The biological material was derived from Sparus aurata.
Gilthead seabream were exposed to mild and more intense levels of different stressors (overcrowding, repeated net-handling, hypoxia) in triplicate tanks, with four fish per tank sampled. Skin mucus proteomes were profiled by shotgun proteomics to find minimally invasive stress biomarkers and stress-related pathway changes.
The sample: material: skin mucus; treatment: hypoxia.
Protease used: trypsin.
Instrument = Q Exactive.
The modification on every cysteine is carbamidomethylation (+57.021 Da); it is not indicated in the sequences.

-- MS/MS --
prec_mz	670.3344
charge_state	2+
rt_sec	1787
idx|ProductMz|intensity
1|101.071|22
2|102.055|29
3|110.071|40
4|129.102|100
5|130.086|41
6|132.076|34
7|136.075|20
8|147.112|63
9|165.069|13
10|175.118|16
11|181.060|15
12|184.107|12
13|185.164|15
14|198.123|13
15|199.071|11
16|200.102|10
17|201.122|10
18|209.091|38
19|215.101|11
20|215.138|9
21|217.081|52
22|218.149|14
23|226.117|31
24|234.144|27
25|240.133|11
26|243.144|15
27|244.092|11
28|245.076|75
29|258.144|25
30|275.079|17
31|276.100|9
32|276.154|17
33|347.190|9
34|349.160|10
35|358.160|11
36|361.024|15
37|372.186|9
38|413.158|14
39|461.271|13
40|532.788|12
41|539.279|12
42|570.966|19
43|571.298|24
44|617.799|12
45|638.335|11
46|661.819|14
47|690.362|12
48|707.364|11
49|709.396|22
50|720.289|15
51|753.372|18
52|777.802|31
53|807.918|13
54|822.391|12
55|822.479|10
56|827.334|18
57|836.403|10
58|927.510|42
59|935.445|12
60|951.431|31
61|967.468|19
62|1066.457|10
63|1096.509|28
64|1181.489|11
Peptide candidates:
1. M[Oxidation]QHPQALEIEK 99%
Mods: oxidation on M1
Elemental formula: C57H94N16O19S
Monoisotopic mass: 1338.6602 Da
Precursor mass error: -4.4 ppm
Source protein: Envoplakin-like (LOC115575925, A0A671U1W8)
Location: 130-140
Taxon: Sparus aurata
Peak labels:
y1	147.11
y2	276.15
y8	927.51
y9^2+	532.79
b2	276.10
b3	413.16
b7	822.39
b8	951.43
y1-18	129.10
y1-17	130.09
y2-18	258.14
b3-64	349.16
prec-64^2+	638.34
prec-17^2+	661.82
internal PQALE	539.28
Imm-Q	101.07
Imm-E	102.06
Imm-H	110.07
Probably mixed in: DEIVDEEDDDESTRTDK, 3+, precursor 670.95. Ions: b2 245.08, b3 358.16, y6 707.36, y7 836.40, y9 1066.46, y10 1181.49